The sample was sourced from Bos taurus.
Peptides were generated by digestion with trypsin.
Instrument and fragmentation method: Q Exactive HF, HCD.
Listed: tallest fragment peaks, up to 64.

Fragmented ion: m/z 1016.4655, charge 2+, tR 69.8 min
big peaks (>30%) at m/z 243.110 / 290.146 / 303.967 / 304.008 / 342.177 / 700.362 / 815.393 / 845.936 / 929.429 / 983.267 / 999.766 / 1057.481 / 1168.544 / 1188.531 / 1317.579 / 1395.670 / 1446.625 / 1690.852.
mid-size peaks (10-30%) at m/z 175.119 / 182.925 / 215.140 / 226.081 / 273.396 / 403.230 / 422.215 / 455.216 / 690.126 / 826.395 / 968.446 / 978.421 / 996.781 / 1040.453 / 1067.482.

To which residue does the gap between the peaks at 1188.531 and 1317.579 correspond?
They sit 129.048 apart, and that matches glutamate (E) (residue mass 129.043).

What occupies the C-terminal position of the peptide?
Arginine, R.

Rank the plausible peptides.
TLEELEEMQNDPEAIDR (0.99)

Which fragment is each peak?
y1 at 175.119, b2 at 215.140, internal-QN at 243.110, y2 at 290.146, y3 at 403.230, b4-H2O at 455.216, y6 at 700.362, y7 at 815.393, b7-H2O at 826.395, y8 at 929.429, y9-NH3 at 1040.453, y9 at 1057.481, y10 at 1188.531, y11 at 1317.579, y12 at 1446.625

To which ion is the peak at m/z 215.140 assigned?
m/z 215.140 corresponds to b2, i.e. the first 2 residues (TL), charge 1+.

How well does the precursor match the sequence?
Theory gives m/z 1016.4624; the error is then +3.0 ppm.

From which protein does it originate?
VPS37C subunit of ESCRT-I (VPS37C, A0AAA9SNZ0), residues 28 to 44.